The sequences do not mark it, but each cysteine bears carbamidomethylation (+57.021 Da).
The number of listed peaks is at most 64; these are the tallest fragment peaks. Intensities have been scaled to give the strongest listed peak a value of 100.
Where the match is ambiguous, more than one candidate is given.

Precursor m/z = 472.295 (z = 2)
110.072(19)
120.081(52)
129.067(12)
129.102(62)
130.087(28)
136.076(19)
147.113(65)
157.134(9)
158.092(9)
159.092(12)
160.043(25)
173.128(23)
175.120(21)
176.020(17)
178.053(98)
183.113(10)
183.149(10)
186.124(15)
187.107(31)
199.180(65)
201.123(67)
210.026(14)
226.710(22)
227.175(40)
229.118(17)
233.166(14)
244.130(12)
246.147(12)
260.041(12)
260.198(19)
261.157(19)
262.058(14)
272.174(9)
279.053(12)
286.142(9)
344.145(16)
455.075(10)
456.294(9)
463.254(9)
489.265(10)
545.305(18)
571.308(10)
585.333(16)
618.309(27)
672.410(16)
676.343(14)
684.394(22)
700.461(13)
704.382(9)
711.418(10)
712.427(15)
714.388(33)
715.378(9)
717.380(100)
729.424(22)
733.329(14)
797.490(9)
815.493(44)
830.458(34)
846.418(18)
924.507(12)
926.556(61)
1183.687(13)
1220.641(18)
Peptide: KDDLVLLK
Reliability: 0.90
PTMs: none
Molecular formula: C43H78N10O13
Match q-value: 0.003
Species: Homo sapiens
Neutral mass: 942.575 Da
Order taken from the database: D3-V5
Peak labels:
129.102 → y1-H2O
130.087 → y1-NH3
147.113 → y1
244.130 → b2
260.198 → y2
571.308 → b5
684.394 → b6
700.461 → y6
797.490 → b7
815.493 → y7

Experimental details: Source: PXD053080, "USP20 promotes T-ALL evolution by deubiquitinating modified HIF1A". Sample: Homo sapiens. Sample details: material: cell lysate immunoprecipitate; genotype: USP20-Flag overexpression; treatment: anti-Flag (USP20-Flag) pull-down. Digest: trypsin. Note that the instrument was Orbitrap Exploris 480. Note that fragments of known charge are reported as if singly charged.